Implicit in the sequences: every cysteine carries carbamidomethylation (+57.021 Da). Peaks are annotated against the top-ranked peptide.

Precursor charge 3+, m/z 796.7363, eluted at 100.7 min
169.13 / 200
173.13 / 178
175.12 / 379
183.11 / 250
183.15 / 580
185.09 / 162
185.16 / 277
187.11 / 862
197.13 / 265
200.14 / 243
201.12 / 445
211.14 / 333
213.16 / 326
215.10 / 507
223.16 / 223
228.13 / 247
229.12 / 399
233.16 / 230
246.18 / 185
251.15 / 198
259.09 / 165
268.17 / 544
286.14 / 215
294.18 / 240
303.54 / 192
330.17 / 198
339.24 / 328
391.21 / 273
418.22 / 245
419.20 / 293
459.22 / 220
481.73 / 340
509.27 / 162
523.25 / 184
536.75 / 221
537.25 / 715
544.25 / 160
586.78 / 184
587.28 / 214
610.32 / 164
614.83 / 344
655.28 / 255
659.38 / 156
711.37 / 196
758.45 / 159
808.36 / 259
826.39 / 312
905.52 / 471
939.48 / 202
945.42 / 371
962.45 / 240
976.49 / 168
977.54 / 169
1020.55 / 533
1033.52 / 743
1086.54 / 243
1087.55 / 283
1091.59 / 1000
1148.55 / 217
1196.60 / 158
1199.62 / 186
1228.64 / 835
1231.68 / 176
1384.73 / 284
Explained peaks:
- 294.18: y2
- 509.27: y4
- 610.32: y5
- 711.37: y6
- 826.39: y7
- 939.48: y8
- 1086.54: y9
- 1199.62: y10
- 962.45: b8
- 481.73: b8^2
- 418.22: b4-H2O
- 419.20: b4-NH3
- 808.36: b7-NH3
- 945.42: b8-NH3
- 536.75: b9-H2O^2
- 537.25: b9-NH3^2
- 586.78: b10-NH3^2
- 330.17: internal LDT
- 655.28: internal PEYHQ
- 587.28: b10-NH3^2 13C
- 1087.55: y9 13C
Candidates:
1. QGIHPEYHQVIFLDTTTNFK 0.90
Formula: C110H162N28O32 | Backbone bonds with an ion: 9 of 19 | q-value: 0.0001 | Organism: Staphylococcus aureus | Precursor neutral mass: 2387.187 Da

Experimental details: The sample was taken from Staphylococcus aureus. Recorded for this sample: strain: SA191REV (sequence type 239); material: cells; medium: LB. Protease: trypsin. Acquired on Q Exactive HF.